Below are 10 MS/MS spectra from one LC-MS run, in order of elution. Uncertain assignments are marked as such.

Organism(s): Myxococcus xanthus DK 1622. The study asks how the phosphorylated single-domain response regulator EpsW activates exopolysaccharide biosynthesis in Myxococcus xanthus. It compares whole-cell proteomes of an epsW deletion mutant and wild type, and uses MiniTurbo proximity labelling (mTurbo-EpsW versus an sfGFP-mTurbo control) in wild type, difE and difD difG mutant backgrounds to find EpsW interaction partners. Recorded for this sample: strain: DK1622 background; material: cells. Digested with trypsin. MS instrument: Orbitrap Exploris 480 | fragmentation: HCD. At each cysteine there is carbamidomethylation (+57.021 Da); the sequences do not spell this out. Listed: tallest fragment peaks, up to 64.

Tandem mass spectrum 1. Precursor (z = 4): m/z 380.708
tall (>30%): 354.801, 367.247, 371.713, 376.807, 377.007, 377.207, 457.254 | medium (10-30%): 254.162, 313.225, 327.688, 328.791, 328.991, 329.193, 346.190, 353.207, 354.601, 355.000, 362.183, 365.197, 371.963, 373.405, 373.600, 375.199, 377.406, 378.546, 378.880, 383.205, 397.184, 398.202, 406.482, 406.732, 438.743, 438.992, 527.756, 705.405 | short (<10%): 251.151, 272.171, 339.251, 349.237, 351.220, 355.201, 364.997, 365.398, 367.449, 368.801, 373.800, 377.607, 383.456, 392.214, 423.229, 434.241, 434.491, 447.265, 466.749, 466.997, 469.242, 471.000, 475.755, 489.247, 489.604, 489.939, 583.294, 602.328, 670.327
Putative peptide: RPLVGNNVSHANNK
Confidence: very likely
Backbone bonds with an ion: 6 of 13
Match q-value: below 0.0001
What each peak is: 375.20 is y3+, 583.29 is y5+, 670.33 is y6+, 527.76 is y10++, 254.16 is b2+, 367.25 is b3+, 349.24 is b3-H2O+, 339.25 is a3+

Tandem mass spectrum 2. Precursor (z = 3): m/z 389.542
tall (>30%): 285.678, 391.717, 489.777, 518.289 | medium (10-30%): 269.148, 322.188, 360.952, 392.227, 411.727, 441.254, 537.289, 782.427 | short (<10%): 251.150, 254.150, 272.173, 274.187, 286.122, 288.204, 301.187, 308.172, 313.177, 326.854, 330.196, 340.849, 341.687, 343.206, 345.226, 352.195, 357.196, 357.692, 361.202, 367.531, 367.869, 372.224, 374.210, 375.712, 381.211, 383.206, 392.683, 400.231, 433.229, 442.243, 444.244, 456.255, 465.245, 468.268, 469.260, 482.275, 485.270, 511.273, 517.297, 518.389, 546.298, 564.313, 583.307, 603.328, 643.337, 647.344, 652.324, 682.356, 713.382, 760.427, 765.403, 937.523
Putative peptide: MGPVPDARPAR
Confidence: near certain
Backbone bonds with an ion: 6 of 10
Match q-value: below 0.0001
What each peak is: 343.21 is y3+, 285.68 is y5++, 782.43 is y7+, 391.72 is y7++, 441.25 is y8++, 489.78 is y9++, 326.85 is y9+++, 518.29 is y10++, 286.12 is b3+, 765.40 is y7-NH3+, 383.21 is y7-NH3++, 254.15 is internal GPV

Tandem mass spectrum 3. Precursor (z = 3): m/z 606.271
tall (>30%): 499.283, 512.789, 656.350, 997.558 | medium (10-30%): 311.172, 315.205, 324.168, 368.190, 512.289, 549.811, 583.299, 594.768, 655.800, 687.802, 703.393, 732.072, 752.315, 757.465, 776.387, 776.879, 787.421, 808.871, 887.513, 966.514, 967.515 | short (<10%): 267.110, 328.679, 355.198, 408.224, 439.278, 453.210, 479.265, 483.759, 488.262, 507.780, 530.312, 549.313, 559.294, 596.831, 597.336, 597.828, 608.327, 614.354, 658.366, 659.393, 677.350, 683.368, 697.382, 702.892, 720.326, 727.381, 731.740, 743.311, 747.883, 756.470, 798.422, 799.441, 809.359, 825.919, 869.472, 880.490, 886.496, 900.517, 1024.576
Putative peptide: AELEGEMGDAHM(ox)GVQAR
Confidence: likely
Could also be: AEIEGEMGDAHM(ox)GVQAR (long shot); AEIEGEM(ox)GDAHMGVQAR (long shot)
What each peak is for the first candidate: 530.31 is y5+, 677.35 is y6+, 594.77 is y11++, 687.80 is y13++, 752.32 is y14++, 808.87 is y15++, 655.80 is y13-CH4SO++, 720.33 is y14-CH4SO++, 743.31 is y14-H2O++

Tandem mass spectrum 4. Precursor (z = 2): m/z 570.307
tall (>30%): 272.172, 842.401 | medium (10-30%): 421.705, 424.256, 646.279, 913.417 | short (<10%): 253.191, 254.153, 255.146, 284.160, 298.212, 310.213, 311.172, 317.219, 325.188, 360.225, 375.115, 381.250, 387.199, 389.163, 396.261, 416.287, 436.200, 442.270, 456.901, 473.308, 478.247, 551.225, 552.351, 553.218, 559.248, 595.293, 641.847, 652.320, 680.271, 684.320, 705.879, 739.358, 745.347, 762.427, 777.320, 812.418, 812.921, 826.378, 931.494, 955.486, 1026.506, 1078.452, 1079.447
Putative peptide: IALPVSGDDPR
Confidence: near certain
Backbone bonds with an ion: 7 of 10
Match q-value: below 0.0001
What each peak is: 272.17 is y2+, 387.20 is y3+, 559.25 is y5+, 646.28 is y6+, 745.35 is y7+, 842.40 is y8+, 421.71 is y8++, 955.49 is y9+, 478.25 is y9++, 298.21 is b3+, 255.15 is y2-NH3+, 284.16 is internal PVS, 310.21 is internal LPV, 375.12 is internal SGDD, 381.25 is internal ALPV
Likely interfering peptide: ILSSSGAYWR/2 at m/z 570.30, with 652.32 is y5+, 739.36 is y6+, 913.42 is y8+, 1026.51 is y9+

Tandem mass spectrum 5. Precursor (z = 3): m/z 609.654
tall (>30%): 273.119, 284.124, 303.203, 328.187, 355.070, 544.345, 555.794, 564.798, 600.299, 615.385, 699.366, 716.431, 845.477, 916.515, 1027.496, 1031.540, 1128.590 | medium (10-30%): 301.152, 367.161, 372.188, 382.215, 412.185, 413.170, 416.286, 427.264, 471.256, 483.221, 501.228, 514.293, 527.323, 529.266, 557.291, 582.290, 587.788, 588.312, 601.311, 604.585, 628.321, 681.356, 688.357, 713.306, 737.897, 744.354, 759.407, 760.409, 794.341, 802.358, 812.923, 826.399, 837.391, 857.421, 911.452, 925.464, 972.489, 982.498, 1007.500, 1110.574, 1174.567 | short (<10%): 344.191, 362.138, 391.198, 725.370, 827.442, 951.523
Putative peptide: VVEVSGGAPDAETAQLVGK
Confidence: near certain
Backbone bonds with an ion: 12 of 18
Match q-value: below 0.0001
What each peak is: 303.20 is y3+, 416.29 is y4+, 544.35 is y5+, 615.39 is y6+, 716.43 is y7+, 845.48 is y8+, 916.52 is y9+, 1031.54 is y10+, 1128.59 is y11+, 564.80 is y11++, 328.19 is b3+, 514.29 is b5+, 628.32 is b7+, 699.37 is b8+, 911.45 is b10+, 982.50 is b11+, 527.32 is y5-NH3+, 1110.57 is y11-H2O+, 555.79 is y11-H2O++, 681.36 is b8-H2O+, 273.12 is internal SGGA, 284.12 is internal APD, 301.15 is internal TAQ, 413.17 is internal PDAE

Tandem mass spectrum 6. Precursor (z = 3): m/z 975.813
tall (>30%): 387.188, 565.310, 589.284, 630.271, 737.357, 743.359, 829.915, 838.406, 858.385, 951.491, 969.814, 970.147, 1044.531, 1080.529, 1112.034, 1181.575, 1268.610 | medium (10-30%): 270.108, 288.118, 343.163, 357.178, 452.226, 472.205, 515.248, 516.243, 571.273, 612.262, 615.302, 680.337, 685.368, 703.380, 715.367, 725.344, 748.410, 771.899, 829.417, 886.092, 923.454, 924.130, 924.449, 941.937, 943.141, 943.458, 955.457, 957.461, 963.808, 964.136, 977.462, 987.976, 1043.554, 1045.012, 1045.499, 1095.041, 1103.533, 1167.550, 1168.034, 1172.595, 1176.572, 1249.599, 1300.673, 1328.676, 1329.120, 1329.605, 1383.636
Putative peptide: VGIGTFQPKDEKNQDSTELTGDINYR
Confidence: near certain
Backbone bonds with an ion: 16 of 25
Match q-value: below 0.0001
What each peak is: 452.23 is y3+, 565.31 is y4+, 680.34 is y5+, 737.36 is y6+, 838.41 is y7+, 951.49 is y8+, 1080.53 is y9+, 1181.58 is y10+, 1268.61 is y11+, 1383.64 is y12+, 941.94 is y16++, 1112.03 is y19++, 1249.60 is y21++, 886.09 is y23+++, 703.38 is b7+, 1043.55 is b10+, 1172.60 is b11+, 1300.67 is b12+, 771.90 is b14++, 829.42 is b15++, 923.45 is b17++, 987.98 is b18++, 1044.53 is b19++, 1095.04 is b20++, 1103.53 is y19-NH3++, 1167.55 is y20-NH3++, 685.37 is b7-H2O+, 969.81 is precursor-H2O+++, 970.15 is precursor-NH3+++, 343.16 is internal DIN, 387.19 is internal LTGD, 829.92 is b15++ isotope

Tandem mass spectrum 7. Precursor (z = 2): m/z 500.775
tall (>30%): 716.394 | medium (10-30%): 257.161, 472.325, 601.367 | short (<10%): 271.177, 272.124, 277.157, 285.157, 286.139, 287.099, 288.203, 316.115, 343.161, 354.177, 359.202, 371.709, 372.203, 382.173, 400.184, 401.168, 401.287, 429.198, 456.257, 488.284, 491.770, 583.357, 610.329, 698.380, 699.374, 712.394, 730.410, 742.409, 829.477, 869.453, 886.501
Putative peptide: GGGIDEALLR
Confidence: toss-up
Could also be: GGGLDEALLR (toss-up)
These differ only by I and L, which have the same mass.
What each peak is for the first candidate: 288.20 is y2+, 401.29 is y3+, 472.33 is y4+, 601.37 is y5+, 716.39 is y6+, 829.48 is y7+, 886.50 is y8+, 285.16 is b4+, 400.18 is b5+, 271.18 is y2-NH3+, 583.36 is y5-H2O+, 698.38 is y6-H2O+, 699.37 is y6-NH3+, 382.17 is b5-H2O+, 257.16 is a4+, 491.77 is precursor-H2O++, 286.14 is internal GID, 316.12 is internal DEA, 343.16 is internal GGID, 429.20 is internal IDEA

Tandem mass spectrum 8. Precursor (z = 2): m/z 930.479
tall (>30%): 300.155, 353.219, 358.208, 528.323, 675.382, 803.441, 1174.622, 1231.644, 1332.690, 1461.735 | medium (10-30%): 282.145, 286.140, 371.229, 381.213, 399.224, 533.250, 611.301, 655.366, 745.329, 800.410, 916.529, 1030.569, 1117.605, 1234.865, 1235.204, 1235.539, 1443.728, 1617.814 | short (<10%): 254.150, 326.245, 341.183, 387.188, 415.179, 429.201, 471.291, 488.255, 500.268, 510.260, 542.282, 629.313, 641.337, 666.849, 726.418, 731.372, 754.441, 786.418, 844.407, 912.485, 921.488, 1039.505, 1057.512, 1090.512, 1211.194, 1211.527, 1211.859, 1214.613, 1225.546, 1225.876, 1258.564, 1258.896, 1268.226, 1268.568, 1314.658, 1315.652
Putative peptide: EIGVETGGSNIQFGINPK
Confidence: near certain
Backbone bonds with an ion: 13 of 17
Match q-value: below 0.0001
What each peak is: 358.21 is y3+, 471.29 is y4+, 675.38 is y6+, 803.44 is y7+, 916.53 is y8+, 1030.57 is y9+, 1117.61 is y10+, 1174.62 is y11+, 1231.64 is y12+, 1332.69 is y13+, 666.85 is y13++, 1461.74 is y14+, 731.37 is y14++, 1617.81 is y16+, 300.16 is b3+, 399.22 is b4+, 629.31 is b6+, 1057.51 is b11+, 341.18 is y3-NH3+, 786.42 is y7-NH3+, 1214.61 is y12-NH3+, 1443.73 is y14-H2O+, 800.41 is y16-H2O++, 282.15 is b3-H2O+, 381.21 is b4-H2O+, 510.26 is b5-H2O+, 611.30 is b6-H2O+, 1039.51 is b11-H2O+, 371.23 is a4+, 286.14 is internal GVE, 387.19 is internal GVET

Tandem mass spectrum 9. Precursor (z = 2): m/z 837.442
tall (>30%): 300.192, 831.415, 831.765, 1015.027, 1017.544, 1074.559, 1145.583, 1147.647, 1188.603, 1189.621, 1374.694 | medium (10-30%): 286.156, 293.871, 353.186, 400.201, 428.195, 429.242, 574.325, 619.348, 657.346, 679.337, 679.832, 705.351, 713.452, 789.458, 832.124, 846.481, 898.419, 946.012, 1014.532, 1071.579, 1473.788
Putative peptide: TVVWNGPMGLFEVPK
Confidence: very likely
Backbone bonds with an ion: 6 of 14
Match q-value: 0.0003
What each peak is: 619.35 is y5+, 789.46 is y7+, 1017.54 is y9+, 1074.56 is y10+, 1188.60 is y11+, 1374.69 is y12+, 300.19 is b3+, 657.35 is b6+, 679.34 is y12-NH3++, 286.16 is internal VW, 400.20 is internal VWN, 679.83 is y12-NH3++ isotope

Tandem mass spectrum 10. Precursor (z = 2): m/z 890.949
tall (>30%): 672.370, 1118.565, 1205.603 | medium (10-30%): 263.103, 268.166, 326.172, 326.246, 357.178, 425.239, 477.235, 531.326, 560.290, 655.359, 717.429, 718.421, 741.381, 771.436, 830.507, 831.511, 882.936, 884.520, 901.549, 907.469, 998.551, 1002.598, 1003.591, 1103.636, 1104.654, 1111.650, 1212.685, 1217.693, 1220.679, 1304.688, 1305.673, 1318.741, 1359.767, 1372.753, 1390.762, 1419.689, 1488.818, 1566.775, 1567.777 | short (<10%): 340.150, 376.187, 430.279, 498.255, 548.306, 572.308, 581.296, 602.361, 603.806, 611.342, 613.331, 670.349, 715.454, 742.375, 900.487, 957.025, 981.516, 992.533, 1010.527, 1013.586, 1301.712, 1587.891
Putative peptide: TLFDVSPNPYMLLDR
Confidence: very likely
Backbone bonds with an ion: 6 of 14
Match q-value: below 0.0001
What each peak is: 907.47 is y7+, 1118.57 is y9+, 1205.60 is y10+, 1304.69 is y11+, 1419.69 is y12+, 1566.78 is y13+, 477.24 is b4+, 742.38 is b7-H2O+, 376.19 is internal LFD, 1567.78 is y13+ isotope
Likely interfering peptide: ELDQLAAPDTLLATNTTALSVTAIAR/3 at m/z 890.49, with 430.28 is y4+, 531.33 is y5+, 717.43 is y7+, 741.38 is b7+, 830.51 is y8+, 901.55 is y9+, 1002.60 is y10+, 1103.64 is y11+, 1217.69 is y12+, 1318.74 is y13+